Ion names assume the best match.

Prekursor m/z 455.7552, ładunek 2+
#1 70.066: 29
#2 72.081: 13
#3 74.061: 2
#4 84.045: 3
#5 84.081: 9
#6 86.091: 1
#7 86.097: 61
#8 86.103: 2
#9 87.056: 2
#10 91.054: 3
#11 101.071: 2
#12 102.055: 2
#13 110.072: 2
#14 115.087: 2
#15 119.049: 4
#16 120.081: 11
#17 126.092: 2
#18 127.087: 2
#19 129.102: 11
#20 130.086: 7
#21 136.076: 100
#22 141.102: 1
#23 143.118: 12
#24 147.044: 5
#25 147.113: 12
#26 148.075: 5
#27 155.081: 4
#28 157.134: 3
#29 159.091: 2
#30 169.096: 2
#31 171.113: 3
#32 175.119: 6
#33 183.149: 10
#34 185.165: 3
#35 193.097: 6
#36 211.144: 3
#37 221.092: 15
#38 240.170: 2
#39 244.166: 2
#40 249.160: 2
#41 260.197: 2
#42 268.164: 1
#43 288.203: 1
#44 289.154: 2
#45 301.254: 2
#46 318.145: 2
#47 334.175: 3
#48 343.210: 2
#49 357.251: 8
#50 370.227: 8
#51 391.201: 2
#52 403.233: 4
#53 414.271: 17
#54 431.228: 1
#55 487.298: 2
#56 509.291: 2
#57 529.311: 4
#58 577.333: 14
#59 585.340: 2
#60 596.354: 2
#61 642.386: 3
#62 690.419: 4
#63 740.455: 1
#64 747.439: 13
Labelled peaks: 147.11 [y1 +K] | 260.20 [y2 +I] | 357.25 [y3 +P] | 414.27 [y4 +G] | 577.33 [y5 +Y] | 690.42 [y6 +L] | 747.44 [y7 +G] | 221.09 [b2 +YG] | 334.18 [b3 +L] | 129.10 [y1-H2O] | 130.09 [y1-NH3] | 193.10 [a2] | 127.09 [internal GP-CO] | 143.12 [internal GL-CO] | 155.08 [internal GP] | 171.11 [internal GL] | 183.15 [internal PI-CO] | 211.14 [internal PI] | 268.16 [internal GPI] | 318.15 [internal YGP] | 431.23 [internal LYGP] | 70.07 [imm P] | 84.08 [imm K-NH3] | 86.10 [imm L/I] | 136.08 [imm Y]
Potential peptides:
1. YGLYGPIK (prob. 0.99)
Mods: none | Molecular formula: C45H67N9O11 | Calculated monoisotopic mass: 909.4960 Da | Error: -0.2 ppm | Protein match: Mitochondrial carrier protein (PANT1444_LOCUS14358, A0A7S0HS83) | Location: 95-102

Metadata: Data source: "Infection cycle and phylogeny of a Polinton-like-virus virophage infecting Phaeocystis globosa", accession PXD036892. Recorded for this sample: method: Q Exactive HF. For digestion, trypsin was used. Frag. method: HCD.